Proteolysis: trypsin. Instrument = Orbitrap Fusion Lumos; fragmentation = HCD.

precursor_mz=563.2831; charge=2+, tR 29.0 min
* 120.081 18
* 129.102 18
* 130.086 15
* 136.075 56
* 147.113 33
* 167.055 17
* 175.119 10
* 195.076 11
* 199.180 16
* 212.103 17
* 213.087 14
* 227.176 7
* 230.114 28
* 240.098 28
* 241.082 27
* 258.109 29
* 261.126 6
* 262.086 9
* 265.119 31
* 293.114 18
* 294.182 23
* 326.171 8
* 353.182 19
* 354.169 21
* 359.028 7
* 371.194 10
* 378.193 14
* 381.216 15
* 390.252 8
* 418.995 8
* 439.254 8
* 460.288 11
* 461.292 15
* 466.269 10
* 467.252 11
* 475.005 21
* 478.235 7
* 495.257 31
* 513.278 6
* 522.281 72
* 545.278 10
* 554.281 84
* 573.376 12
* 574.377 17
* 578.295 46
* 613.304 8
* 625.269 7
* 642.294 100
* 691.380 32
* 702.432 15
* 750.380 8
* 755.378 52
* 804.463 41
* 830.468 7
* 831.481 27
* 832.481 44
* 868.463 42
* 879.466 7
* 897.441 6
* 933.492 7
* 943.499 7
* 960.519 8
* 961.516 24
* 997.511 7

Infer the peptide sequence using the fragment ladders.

Precursor at m/z 563.2831 and 2+, hence neutral mass 1124.552 Da.

The y series goes from the C-terminus, and its starting value is water plus a proton (19.018):
y1 147.113: +128.095 = K
y2 294.182: +147.069 = F
y3 381.216: +87.034 = S
y4 495.257: +114.041 = N
y5 642.294: +147.037 = M(+15.99)
y6 755.378: +113.084 = L/I
y7 868.463: +113.085 = L/I
y8 997.511: +129.048 = E
How far from the last y ion to MH+? 128.05 = Q

Reading the b ions from the N-terminus, with a proton (1.007) as the start:
b2 258.109: +257.102 = a gap that fits A + W, or C(+57.02) + P, or E + Q (order open)
b3 371.194: +113.085 = L/I

The peptide assignment is QELIM[Oxidation]NSFK, for which the calculated mass is 1124.554 Da. The steps do not tell L from I, so the letters chosen there are not shown by the ladders.

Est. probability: 0.99
Interpreted peaks: 120.081 [immonium F] | 129.102 [y1-H2O] | 130.086 [y1-NH3] | 147.113 [y1] | 199.180 [int(LI-CO)] | 227.176 [int(LI)] | 230.114 [a2] | 240.098 [b2-H2O] | 241.082 [b2-NH3] | 258.109 [b2] | 261.126 [int(IM[Oxidation])] | 262.086 [int(M[Oxidation]N)] | 294.182 [y2] | 353.182 [b3-H2O] | 354.169 [b3-NH3] | 371.194 [b3] | 378.193 [y6^2+] | 381.216 [y3] | 466.269 [b4-H2O] | 467.252 [b4-NH3] | 478.235 [y4-NH3] | 495.257 [y4] | 554.281 [precursor-H2O^2+] | 578.295 [y5-CH4SO] | 613.304 [b5-H2O] | 625.269 [y5-NH3] | 642.294 [y5] | 691.380 [y6-CH4SO] | 755.378 [y6] | 804.463 [y7-CH4SO] | 868.463 [y7] | 997.511 [y8]